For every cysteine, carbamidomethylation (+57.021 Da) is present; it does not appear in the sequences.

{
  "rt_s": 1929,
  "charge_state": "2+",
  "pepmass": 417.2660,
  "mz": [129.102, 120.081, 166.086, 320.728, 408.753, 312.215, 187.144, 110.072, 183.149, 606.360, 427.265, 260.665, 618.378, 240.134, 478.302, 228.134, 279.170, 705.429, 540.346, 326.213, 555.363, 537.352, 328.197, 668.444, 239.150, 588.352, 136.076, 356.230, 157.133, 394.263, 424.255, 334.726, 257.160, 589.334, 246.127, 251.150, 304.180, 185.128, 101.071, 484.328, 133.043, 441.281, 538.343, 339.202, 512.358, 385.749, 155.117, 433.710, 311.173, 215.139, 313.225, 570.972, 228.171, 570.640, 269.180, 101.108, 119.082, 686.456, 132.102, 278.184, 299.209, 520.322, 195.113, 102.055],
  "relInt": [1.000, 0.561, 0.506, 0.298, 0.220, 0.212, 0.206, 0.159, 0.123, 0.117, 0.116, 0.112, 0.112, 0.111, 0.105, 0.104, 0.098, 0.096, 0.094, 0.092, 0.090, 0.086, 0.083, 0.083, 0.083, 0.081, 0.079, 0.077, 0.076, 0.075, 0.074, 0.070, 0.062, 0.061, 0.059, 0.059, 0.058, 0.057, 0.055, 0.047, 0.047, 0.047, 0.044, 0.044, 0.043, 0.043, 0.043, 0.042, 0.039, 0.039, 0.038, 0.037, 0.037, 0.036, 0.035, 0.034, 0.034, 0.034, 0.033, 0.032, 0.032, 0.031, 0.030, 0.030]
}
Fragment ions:
- y1 +F, 166.086
- y2 +L, 279.170
- y4 +KA, 478.302
- y5 +Q, 606.360
- y6 +V, 705.429
- b2 +KV, 228.171
- b3 +Q, 356.230
- b4 +K, 484.328
- b5 +A, 555.363
- b5 2+, 278.184
- b6 +L, 668.444
- b6 2+, 334.726
- y5-NH3, 589.334
- b3-NH3, 339.202
- b5-H2O, 537.352
- b5-H2O 2+, 269.180
- b6-NH3 2+, 326.213
- a1, 101.108
- prec-NH3 2+, 408.753
- int(KAL), 313.225
- int(QKA), 328.197
- int(VQKA), 427.265
- int(QKAL), 441.281
- imm. Q, 101.071
- imm. F, 120.081
Match: KVQKALF 0.99
Modified residues: none
Elemental formula: C40H68N10O9
Calculated monoisotopic mass: 832.5171 Da
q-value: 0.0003
Organism: Homo sapiens
Stretches of unproven order: none

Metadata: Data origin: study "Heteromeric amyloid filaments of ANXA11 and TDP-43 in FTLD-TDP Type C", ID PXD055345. The biological source of the sample is Homo sapiens. Digestion was done with chymotrypsin. Setup: Q Exactive Plus, HCD.